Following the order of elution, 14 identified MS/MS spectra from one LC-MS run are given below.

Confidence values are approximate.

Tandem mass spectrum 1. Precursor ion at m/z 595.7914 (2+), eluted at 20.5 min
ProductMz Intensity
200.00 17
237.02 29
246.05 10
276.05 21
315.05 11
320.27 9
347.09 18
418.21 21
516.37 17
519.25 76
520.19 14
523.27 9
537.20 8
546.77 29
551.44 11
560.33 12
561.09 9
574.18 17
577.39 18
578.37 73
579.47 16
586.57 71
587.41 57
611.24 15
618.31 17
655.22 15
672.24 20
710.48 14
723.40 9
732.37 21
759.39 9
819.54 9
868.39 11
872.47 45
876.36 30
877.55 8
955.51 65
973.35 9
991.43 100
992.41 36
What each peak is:
y10: 991.43
y5: 519.25
p-H2O++: 586.57
y10 isotope: 992.41
y9: 876.36
y4: 418.21
y7: 732.37
b7: 672.24
y3: 347.09
y6: 618.31
b2: 200.00
b7-NH3: 655.22
y5 isotope: 520.19
y11++: 560.33
b3: 315.05
y2: 246.05
y9 isotope: 877.55
First choice: AQDGSNVTATAR (99%)
Share of listed intensity explained: 49% | Cleavages seen: 9 of 11

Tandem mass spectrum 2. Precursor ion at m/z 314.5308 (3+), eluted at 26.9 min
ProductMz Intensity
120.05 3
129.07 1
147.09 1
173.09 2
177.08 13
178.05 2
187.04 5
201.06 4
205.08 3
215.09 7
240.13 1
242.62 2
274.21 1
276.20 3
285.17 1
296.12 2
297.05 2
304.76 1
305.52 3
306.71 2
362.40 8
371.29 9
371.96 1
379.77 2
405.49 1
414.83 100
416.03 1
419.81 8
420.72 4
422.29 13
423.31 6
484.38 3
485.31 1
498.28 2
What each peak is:
y7++: 414.83
y6++: 371.29
y6-H2O++: 362.40
b2: 201.06
y4: 484.38
a2: 173.09
y4 isotope: 485.31
First choice: ISEKPIVR (99%)
Share of listed intensity explained: 58% | Cleavages seen: 3 of 7

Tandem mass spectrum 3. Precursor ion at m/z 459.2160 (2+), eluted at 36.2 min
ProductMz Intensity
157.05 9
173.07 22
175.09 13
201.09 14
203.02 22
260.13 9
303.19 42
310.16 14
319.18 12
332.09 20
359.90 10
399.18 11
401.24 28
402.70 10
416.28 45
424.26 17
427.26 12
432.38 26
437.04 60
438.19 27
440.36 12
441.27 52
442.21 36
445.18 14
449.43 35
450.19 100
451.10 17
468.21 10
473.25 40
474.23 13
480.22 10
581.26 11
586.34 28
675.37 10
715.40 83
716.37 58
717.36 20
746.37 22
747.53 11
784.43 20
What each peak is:
p-H2O++: 450.19
y5: 715.40
y3: 473.25
y4: 586.34
b2: 203.02
b3: 332.09
y2: 310.16
b4: 445.18
y3 isotope: 474.23
a2: 175.09
b4-H2O: 427.26
First choice: SDEIYYK (98%)
Share of listed intensity explained: 35% | Cleavages seen: 4 of 6

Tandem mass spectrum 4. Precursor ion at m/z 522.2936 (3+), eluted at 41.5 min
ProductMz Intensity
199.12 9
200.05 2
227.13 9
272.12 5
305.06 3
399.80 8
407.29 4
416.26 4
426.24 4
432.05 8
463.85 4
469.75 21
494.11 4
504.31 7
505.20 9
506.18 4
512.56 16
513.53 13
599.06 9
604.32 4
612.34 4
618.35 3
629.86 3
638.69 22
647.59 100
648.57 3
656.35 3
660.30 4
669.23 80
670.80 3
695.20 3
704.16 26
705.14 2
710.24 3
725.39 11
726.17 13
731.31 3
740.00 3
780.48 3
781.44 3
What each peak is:
y12++: 647.59
y13++: 704.16
y12-H2O++ or y12-NH3++: 638.69
y13+++: 469.75
y11++: 599.06
b3: 272.12
y6: 731.31
First choice: SALPHGVATDKVIEK (95%)
Share of listed intensity explained: 42% | Cleavages seen: 4 of 14

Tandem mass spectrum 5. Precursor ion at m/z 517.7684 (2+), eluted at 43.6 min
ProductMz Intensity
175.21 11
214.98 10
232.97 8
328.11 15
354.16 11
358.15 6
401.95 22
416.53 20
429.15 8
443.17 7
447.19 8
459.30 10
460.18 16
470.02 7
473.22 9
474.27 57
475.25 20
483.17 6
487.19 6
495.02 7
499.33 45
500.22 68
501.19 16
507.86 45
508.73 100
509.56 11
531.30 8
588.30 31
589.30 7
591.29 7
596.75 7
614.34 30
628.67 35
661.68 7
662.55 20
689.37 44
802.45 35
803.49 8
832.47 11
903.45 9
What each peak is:
p-H2O++: 508.73
y6: 689.37
y7: 802.45
y5: 588.30
y7++: 401.95
b3-H2O: 328.11
y1: 175.21
b2-H2O: 214.98
y8: 903.45
b4: 447.19
b2: 232.97
b4-H2O: 429.15
y7 isotope: 803.49
y4: 531.30
y5 isotope: 589.30
b5-NH3: 487.19
First choice: MTLTGEQVR (99%)
Share of listed intensity explained: 41% | Cleavages seen: 6 of 8

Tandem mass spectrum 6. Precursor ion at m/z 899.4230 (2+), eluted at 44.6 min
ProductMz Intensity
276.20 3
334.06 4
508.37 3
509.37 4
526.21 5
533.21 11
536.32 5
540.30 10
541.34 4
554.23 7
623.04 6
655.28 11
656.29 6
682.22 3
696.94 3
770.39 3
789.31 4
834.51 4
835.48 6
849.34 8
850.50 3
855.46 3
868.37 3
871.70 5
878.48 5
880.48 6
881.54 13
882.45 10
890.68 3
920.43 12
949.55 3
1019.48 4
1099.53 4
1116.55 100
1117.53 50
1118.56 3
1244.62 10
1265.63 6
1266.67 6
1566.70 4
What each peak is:
y11: 1116.55
y11 isotope: 1117.53
y9: 920.43
y5: 533.21
y12: 1244.62
y8: 849.34
b5: 554.23
b12: 1265.63
b12 isotope: 1266.67
y12++: 623.04
b8: 878.48
a5: 526.21
b5-H2O: 536.32
b15: 1566.70
y11-NH3: 1099.53
y15++: 789.31
b6: 682.22
b9: 949.55
First choice: GYGEFKPVASNDTAEGR (99%)
Share of listed intensity explained: 68% | Cleavages seen: 7 of 16

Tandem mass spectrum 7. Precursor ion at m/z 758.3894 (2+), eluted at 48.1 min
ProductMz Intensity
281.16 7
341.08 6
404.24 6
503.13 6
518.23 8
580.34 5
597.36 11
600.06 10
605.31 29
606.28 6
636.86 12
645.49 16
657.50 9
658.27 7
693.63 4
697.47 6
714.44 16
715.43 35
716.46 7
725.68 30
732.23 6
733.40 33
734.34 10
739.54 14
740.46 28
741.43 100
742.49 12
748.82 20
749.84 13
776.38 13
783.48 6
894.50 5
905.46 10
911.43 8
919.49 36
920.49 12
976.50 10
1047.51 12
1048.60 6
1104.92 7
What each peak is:
y7: 919.49
y6: 733.40
y5: 605.31
y10++: 645.49
y8: 1047.51
y7 isotope: 920.49
b5: 597.36
y6 isotope: 734.34
y4: 518.23
b7: 911.43
b6: 783.48
y5 isotope: 606.28
b3: 341.08
y8 isotope: 1048.60
y3: 404.24
b7-NH3: 894.50
b5-NH3: 580.34
First choice: LLNQQWQSNQTR (99%)
Share of listed intensity explained: 36% | Cleavages seen: 8 of 11

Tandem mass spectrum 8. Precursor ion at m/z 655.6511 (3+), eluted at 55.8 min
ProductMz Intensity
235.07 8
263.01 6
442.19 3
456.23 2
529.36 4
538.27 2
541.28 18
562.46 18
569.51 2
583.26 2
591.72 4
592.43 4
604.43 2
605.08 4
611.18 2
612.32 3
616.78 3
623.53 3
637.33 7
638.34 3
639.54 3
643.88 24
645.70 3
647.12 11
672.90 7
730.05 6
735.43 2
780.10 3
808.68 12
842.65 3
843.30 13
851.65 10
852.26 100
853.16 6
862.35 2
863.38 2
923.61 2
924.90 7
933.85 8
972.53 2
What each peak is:
y16++: 852.26
y16-H2O++ or y16-NH3++: 843.30
y15++: 808.68
y17++: 933.85
a2: 235.07
y12++: 672.90
b2: 263.01
y14++: 780.10
First choice: VYSGTLDSGSYVMNSTKR (90%)
Share of listed intensity explained: 48% | Cleavages seen: 5 of 17

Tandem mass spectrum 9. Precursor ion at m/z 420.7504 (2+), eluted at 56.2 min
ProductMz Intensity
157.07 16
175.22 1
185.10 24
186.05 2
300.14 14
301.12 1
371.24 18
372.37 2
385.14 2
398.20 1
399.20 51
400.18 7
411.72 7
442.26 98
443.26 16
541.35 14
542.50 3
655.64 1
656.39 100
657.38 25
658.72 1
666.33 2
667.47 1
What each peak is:
y6: 656.39
y4: 442.26
b4: 399.20
y6 isotope: 657.38
b2: 185.10
a4: 371.24
a2 or y1-H2O: 157.07
y4 isotope: 443.26
y5: 541.35
b3: 300.14
b4 isotope: 400.18
p-H2O++: 411.72
y5 isotope: 542.50
b7: 666.33
b7 isotope: 667.47
First choice: ALDVPAVR (99%)
Share of listed intensity explained: 97% | Cleavages seen: 4 of 7

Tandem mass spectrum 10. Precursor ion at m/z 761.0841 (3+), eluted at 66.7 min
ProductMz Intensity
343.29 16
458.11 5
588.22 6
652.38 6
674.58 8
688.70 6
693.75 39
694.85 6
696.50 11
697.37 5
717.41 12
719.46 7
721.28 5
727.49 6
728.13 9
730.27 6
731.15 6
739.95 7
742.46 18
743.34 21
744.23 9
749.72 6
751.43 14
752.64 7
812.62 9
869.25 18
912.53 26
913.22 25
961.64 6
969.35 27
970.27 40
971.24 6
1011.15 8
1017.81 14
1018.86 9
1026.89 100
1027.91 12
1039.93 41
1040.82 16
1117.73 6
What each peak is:
y19++: 1026.89
b18++: 970.27
y18++: 969.35
y17++ or b17++: 912.53
y16++: 869.25
y3: 343.29
y15++: 812.62
y13++: 719.46
y20+++: 727.49
First choice: TKDLSLVSGTLTLDKNHDPVK (90%)
Share of listed intensity explained: 41% | Cleavages seen: 7 of 20

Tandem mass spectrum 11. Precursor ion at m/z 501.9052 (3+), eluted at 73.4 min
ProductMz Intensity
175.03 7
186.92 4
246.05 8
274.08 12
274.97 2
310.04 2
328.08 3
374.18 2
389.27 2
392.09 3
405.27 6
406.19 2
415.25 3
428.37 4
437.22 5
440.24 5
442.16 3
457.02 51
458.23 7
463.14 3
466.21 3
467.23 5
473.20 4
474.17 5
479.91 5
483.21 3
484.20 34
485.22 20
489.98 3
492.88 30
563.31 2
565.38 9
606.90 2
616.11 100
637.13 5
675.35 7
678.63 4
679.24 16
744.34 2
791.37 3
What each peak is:
y10++: 616.11
b11++: 679.24
b2: 274.08
y9++: 565.38
a2: 246.05
y5: 675.35
y7++: 479.91
First choice: SWTGNPWYDHIK (90%)
Share of listed intensity explained: 40% | Cleavages seen: 5 of 11

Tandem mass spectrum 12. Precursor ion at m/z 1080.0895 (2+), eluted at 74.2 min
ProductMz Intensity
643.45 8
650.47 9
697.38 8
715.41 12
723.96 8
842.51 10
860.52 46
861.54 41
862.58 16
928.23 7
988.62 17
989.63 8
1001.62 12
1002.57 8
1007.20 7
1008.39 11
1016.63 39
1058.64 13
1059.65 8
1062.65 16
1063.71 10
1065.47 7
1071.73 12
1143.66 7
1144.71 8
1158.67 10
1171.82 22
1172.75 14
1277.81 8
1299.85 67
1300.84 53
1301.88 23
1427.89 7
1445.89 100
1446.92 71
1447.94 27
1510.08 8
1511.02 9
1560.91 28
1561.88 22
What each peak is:
b12: 1299.85
b12 isotope: 1300.84
y8: 860.52
b11: 1171.82
y9: 988.62
b11 isotope: 1172.75
b10: 1058.64
b9: 1001.62
y8-H2O: 842.51
y11: 1158.67
y6: 650.47
b14 isotope: 1511.02
b9 isotope: 1002.57
b14: 1510.08
b5: 643.45
y9 isotope: 989.63
b10 isotope: 1059.65
b19++: 1007.20
a11: 1143.66
b17++: 928.23
First choice: IRFPETSGIGIKPISEEGTK (90%)
Share of listed intensity explained: 42% | Cleavages seen: 8 of 19

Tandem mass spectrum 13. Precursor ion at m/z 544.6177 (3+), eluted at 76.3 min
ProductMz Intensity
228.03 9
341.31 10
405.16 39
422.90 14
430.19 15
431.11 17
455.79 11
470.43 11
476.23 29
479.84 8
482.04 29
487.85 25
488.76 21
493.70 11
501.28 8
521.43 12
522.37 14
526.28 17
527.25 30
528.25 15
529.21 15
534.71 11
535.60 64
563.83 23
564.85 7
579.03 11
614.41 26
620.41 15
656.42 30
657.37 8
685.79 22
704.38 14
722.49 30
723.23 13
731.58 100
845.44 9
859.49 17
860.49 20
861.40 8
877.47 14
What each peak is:
y15++: 731.58
y4: 405.16
b6: 656.42
y15-H2O++: 722.49
y5: 476.23
b13++: 614.41
b5-NH3: 526.28
b11++: 522.37
y7: 704.38
b12++: 579.03
b6 isotope: 657.37
First choice: AVPQFIGGSADLAGSNK (90%)
Share of listed intensity explained: 40% | Cleavages seen: 6 of 16

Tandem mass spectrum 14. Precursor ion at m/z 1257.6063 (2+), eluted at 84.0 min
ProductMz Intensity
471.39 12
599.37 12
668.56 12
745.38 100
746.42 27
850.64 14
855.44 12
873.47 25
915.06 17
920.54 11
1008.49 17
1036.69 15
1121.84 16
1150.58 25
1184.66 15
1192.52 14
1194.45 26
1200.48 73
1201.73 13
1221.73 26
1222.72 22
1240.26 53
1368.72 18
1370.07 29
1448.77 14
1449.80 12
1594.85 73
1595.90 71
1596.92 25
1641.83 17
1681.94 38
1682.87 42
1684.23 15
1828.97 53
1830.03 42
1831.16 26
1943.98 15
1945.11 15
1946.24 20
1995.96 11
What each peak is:
y6: 745.38
y13: 1594.85
y21++: 1200.48
y13 isotope: 1595.90
y15: 1828.97
y15 isotope: 1830.03
y14 isotope: 1682.87
y14: 1681.94
y6 isotope: 746.42
y10: 1221.73
y7: 873.47
y9: 1150.58
y10 isotope: 1222.72
y11: 1368.72
y15++: 915.06
b15: 1641.83
y16 isotope: 1945.11
y16: 1943.98
y8: 1036.69
b21++: 1184.66
b7-H2O: 668.56
y7-H2O: 855.44
b18: 1995.96
b9: 920.54
First choice: DGTIIADFSPEFANYKPEDEKK (99%)
Share of listed intensity explained: 71% | Cleavages seen: 13 of 21

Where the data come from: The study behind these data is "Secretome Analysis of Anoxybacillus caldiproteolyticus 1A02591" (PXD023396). The sample was taken from Thermaerobacillus caldiproteolyticus. Secreted proteases of a thermophilic deep-sea hydrothermal vent bacterium were surveyed to understand its role in organic nitrogen degradation. The strain was grown in casein medium and the culture supernatant proteome was analysed in a single run. Sample conditions: strain: 1A02591; material: culture supernatant (secretome); medium: casein medium (0.3% casein, 0.2% yeast extract, artificial seawater, pH 7.5); time: 12 h growth at 55°C; extract: TCA/acetone precipitated proteins, trypsin digest; genome: JAEILW000000000. The peptides result from digestion with trypsin. The instrument was LTQ Orbitrap Elite, and the fragmentation method was CID. Fragment tolerance: 0.5 m/z.